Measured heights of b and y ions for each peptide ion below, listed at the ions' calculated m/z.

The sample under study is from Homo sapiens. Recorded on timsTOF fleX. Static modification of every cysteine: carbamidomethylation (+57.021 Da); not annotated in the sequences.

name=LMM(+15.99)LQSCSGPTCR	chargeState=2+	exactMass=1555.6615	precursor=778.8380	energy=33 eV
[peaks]
Masse 335.150 Int. 6987 <y2>
Masse 392.167 Int. 9180 <b3>
Masse 505.251 Int. 9863 <b4>
Masse 533.250 Int. 9043 <y4>
Masse 590.271 Int. 5205 <y5>
Masse 633.310 Int. 8906 <b5>
Masse 677.304 Int. 5205 <y6>
Masse 720.342 Int. 7397 <b6>
Masse 837.334 Int. 9863 <y7>
Masse 924.366 Int. 10000 <y8>
Masse 967.405 Int. 2603 <b8>
Masse 1024.426 Int. 5752 <b9>
Masse 1052.425 Int. 6025 <y9>
Masse 1165.509 Int. 6577 <y10>
Masse 1222.526 Int. 4658 <b11>
Masse 1312.544 Int. 2876 <y11>

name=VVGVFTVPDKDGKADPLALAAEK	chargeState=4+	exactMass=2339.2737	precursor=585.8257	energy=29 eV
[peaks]
Masse 358.221 Int. 5156 <y7²⁺>
Masse 418.230 Int. 4124 <y4>
Masse 531.314 Int. 8145 <y5>
Masse 592.338 Int. 7114 <y12²⁺>
Masse 602.351 Int. 2783 <y6>
Masse 603.350 Int. 4124 <b6>
Masse 713.899 Int. 7734 <y14²⁺>
Masse 715.435 Int. 2371 <y7>
Masse 812.488 Int. 5669 <y8>
Masse 819.938 Int. 10000 <y16²⁺>
Masse 869.972 Int. 2474 <b17²⁺>
Masse 919.997 Int. 6392 <y18²⁺>
Masse 927.515 Int. 2062 <y9>
Masse 993.531 Int. 5874 <y19²⁺>
Masse 998.552 Int. 928 <y10>
Masse 1042.593 Int. 3298 <b10>

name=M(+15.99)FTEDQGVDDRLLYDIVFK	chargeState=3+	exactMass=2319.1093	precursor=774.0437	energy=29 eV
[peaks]
Masse 295.111 Int. 7949 <b2>
Masse 396.159 Int. 3845 <b3>
Masse 525.201 Int. 8203 <b4>
Masse 583.850 Int. 10000 <y9²⁺>
Masse 640.228 Int. 5640 <b5>
Masse 641.364 Int. 8076 <y10²⁺>
Masse 698.877 Int. 7822 <y11²⁺>
Masse 768.287 Int. 5898 <b6>
Masse 776.922 Int. 6924 <y13²⁺>
Masse 784.424 Int. 1282 <y6>
Masse 840.951 Int. 5898 <y14²⁺>
Masse 898.465 Int. 8462 <y15²⁺>
Masse 924.377 Int. 1154 <b8>
Masse 962.986 Int. 3589 <y16²⁺>
Masse 964.441 Int. 5640 <b16²⁺>
Masse 1013.510 Int. 7822 <y17²⁺>
Masse 1013.975 Int. 4871 <b17²⁺>
Masse 1087.044 Int. 5000 <y18²⁺>

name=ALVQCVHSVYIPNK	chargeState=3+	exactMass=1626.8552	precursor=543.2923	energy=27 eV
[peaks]
Masse 358.208 Int. 3555 <y3>
Masse 471.293 Int. 2222 <y4>
Masse 608.811 Int. 8555 <y10²⁺>
Masse 634.356 Int. 6445 <y5>
Masse 672.840 Int. 5332 <y11²⁺>
Masse 722.374 Int. 10000 <y12²⁺>
Masse 808.413 Int. 3667 <b7>
Masse 820.456 Int. 7222 <y7>
Masse 957.515 Int. 4333 <y8>
Masse 994.514 Int. 5444 <b9>
Masse 1056.584 Int. 6665 <y9>

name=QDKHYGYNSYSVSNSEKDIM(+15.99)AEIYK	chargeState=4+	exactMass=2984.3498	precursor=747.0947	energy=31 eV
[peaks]
Masse 372.188 Int. 2732 <b3>
Masse 423.260 Int. 4099 <y3>
Masse 446.701 Int. 4373 <b7²⁺>
Masse 509.247 Int. 2186 <b4>
Masse 547.239 Int. 3989 <b9²⁺>
Masse 552.303 Int. 2021 <y4>
Masse 563.794 Int. 2622 <y9²⁺>
Masse 628.770 Int. 3496 <b10²⁺>
Masse 671.832 Int. 3879 <y11²⁺>
Masse 672.286 Int. 4590 <b11²⁺>
Masse 672.310 Int. 4536 <b5>
Masse 729.331 Int. 1748 <b6>
Masse 770.375 Int. 2568 <y6>
Masse 772.369 Int. 4426 <y13²⁺>
Masse 821.903 Int. 10000 <y14²⁺>
Masse 865.419 Int. 3115 <y15²⁺>
Masse 892.395 Int. 3059 <b7>
Masse 946.951 Int. 2842 <y16²⁺>
Masse 1047.488 Int. 3442 <y18²⁺>
Masse 1126.581 Int. 547 <y9>

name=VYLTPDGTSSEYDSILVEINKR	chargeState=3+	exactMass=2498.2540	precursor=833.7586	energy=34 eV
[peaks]
Masse 263.139 Int. 1710 <b2>
Masse 376.223 Int. 3223 <b3>
Masse 477.271 Int. 5000 <b4>
Masse 530.341 Int. 2302 <y4>
Masse 536.330 Int. 5264 <y9²⁺>
Masse 593.843 Int. 3552 <y10²⁺>
Masse 746.372 Int. 3354 <b7>
Masse 758.452 Int. 3289 <y6>
Masse 826.928 Int. 2302 <y14²⁺>
Masse 871.536 Int. 1710 <y7>
Masse 905.963 Int. 5000 <y16²⁺>
Masse 963.476 Int. 3093 <y17²⁺>
Masse 1012.003 Int. 10000 <y18²⁺>
Masse 1062.526 Int. 3289 <y19²⁺>
Masse 1119.068 Int. 3750 <y20²⁺>
Masse 1349.742 Int. 2698 <y11>
Masse 1478.785 Int. 592 <y12>

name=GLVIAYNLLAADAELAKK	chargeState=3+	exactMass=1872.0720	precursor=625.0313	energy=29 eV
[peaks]
Masse 270.181 Int. 6636 <b3>
Masse 383.265 Int. 3000 <b4>
Masse 454.302 Int. 5635 <b5>
Masse 459.329 Int. 6001 <y4>
Masse 515.301 Int. 5454 <y10²⁺>
Masse 571.843 Int. 5820 <y11²⁺>
Masse 588.372 Int. 7271 <y5>
Masse 628.864 Int. 8911 <y12²⁺>
Masse 659.409 Int. 5635 <y6>
Masse 710.396 Int. 6362 <y13²⁺>
Masse 731.409 Int. 3000 <b7>
Masse 745.914 Int. 10000 <y14²⁺>
Masse 774.436 Int. 3818 <y7>
Masse 802.456 Int. 9272 <y15²⁺>
Masse 845.473 Int. 5908 <y8>
Masse 851.991 Int. 2273 <y16²⁺>
Masse 916.510 Int. 5093 <y9>
Masse 1029.594 Int. 4182 <y10>
Masse 1142.678 Int. 3091 <y11>

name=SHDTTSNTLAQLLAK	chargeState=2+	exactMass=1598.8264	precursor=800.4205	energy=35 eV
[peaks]
Masse 340.125 Int. 8604 <b3>
Masse 441.173 Int. 3257 <b4>
Masse 542.221 Int. 5000 <b5>
Masse 743.295 Int. 2209 <b7>
Masse 756.498 Int. 5464 <y7>
Masse 844.343 Int. 4651 <b8>
Masse 857.545 Int. 2791 <y8>
Masse 971.588 Int. 5581 <y9>
Masse 1028.464 Int. 6743 <b10>
Masse 1058.620 Int. 10000 <y10>
Masse 1156.523 Int. 5581 <b11>
Masse 1159.668 Int. 8374 <y11>

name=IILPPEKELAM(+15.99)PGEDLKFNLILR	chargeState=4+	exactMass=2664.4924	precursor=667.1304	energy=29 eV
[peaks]
Masse 340.259 Int. 4666 <b3>
Masse 452.292 Int. 6748 <y7²⁺>
Masse 460.776 Int. 7832 <b8²⁺>
Masse 508.834 Int. 8916 <y8²⁺>
Masse 514.371 Int. 2749 <y4>
Masse 566.348 Int. 8667 <y9²⁺>
Masse 626.354 Int. 3584 <b11²⁺>
Masse 628.414 Int. 4500 <y5>
Masse 630.869 Int. 4333 <y10²⁺>
Masse 707.906 Int. 10000 <y12²⁺>
Masse 775.482 Int. 8252 <y6>
Masse 781.424 Int. 10000 <y13²⁺>
Masse 816.943 Int. 2917 <y14²⁺>
Masse 903.577 Int. 917 <y7>
Masse 1115.101 Int. 4583 <y19²⁺>
Masse 1414.805 Int. 1750 <y12>

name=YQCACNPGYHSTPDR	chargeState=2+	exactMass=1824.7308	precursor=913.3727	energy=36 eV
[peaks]
Masse 387.199 Int. 6470 <y3>
Masse 452.160 Int. 7354 <b3>
Masse 488.246 Int. 6323 <y4>
Masse 575.278 Int. 8530 <y5>
Masse 683.228 Int. 8530 <b5>
Masse 712.337 Int. 8677 <y6>
Masse 797.271 Int. 4558 <b6>
Masse 932.422 Int. 1471 <y8>
Masse 1029.475 Int. 10000 <y9>
Masse 1114.408 Int. 4119 <b9>
Masse 1143.518 Int. 7500 <y10>
Masse 1251.467 Int. 1323 <b10>
Masse 1338.499 Int. 6914 <b11>
Masse 1439.547 Int. 3235 <b12>

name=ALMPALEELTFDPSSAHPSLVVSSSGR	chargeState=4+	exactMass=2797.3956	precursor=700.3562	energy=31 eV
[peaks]
Masse 316.169 Int. 4067 <b3>
Masse 406.204 Int. 5254 <y4>
Masse 413.222 Int. 2966 <b4>
Masse 484.259 Int. 5425 <b5>
Masse 493.237 Int. 4407 <y5>
Masse 494.775 Int. 847 <y10²⁺>
Masse 563.304 Int. 5679 <y11²⁺>
Masse 592.305 Int. 3899 <y6>
Masse 597.343 Int. 7036 <b6>
Masse 642.339 Int. 3982 <y13²⁺>
Masse 685.855 Int. 7456 <y14²⁺>
Masse 691.373 Int. 6948 <y7>
Masse 726.385 Int. 1949 <b7>
Masse 734.381 Int. 5679 <y15²⁺>
Masse 791.895 Int. 4492 <y16²⁺>
Masse 804.457 Int. 4238 <y8>
Masse 855.428 Int. 3813 <b8>
Masse 865.429 Int. 4915 <y17²⁺>
Masse 891.489 Int. 5425 <y9>
Masse 915.953 Int. 10000 <y18²⁺>
Masse 968.512 Int. 4153 <b9>
Masse 972.495 Int. 2712 <y19²⁺>
Masse 988.542 Int. 4746 <y10>
Masse 1069.560 Int. 2795 <b10>
Masse 1101.537 Int. 7373 <y21²⁺>
Masse 1125.601 Int. 2712 <y11>
Masse 1158.079 Int. 3645 <y22²⁺>
Masse 1196.638 Int. 5171 <y12>